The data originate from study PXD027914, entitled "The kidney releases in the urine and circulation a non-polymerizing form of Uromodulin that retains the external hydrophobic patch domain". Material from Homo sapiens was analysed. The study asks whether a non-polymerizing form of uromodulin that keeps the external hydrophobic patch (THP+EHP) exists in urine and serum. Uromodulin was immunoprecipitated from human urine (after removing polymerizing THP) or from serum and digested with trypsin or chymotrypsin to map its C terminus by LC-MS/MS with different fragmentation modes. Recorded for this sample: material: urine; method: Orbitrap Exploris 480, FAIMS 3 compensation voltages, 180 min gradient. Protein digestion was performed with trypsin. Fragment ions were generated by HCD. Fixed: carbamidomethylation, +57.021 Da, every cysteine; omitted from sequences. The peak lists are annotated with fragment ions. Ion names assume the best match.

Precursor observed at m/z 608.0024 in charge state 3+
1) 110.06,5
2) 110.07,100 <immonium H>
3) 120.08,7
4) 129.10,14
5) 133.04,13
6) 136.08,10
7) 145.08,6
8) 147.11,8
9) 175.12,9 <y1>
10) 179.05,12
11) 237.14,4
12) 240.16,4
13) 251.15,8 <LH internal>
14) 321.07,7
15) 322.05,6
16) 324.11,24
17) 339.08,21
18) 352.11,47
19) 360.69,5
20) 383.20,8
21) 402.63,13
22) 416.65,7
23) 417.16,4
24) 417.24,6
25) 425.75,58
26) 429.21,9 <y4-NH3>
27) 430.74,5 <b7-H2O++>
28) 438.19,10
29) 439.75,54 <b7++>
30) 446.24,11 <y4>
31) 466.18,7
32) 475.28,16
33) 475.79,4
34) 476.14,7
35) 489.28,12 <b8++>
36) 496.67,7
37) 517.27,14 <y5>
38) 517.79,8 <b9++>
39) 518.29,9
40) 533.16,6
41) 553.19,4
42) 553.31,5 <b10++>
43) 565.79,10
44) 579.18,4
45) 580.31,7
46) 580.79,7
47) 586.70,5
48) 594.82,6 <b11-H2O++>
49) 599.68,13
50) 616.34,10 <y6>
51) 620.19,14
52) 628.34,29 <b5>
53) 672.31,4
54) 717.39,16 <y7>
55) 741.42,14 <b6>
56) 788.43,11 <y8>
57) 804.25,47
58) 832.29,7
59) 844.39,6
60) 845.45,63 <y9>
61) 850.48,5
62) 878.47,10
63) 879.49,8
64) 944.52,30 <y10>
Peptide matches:
#1 KRVEDLHVGATVAPSSR (prob. 0.99)
PTMs: none
Elemental formula: C77H132N26O25
Backbone bonds with an ion: 10 of 16
Protein: Plasma serine protease inhibitor (SERPINA5, P05154)
Residues: 29-45
Precursor neutral mass: 1820.985 Da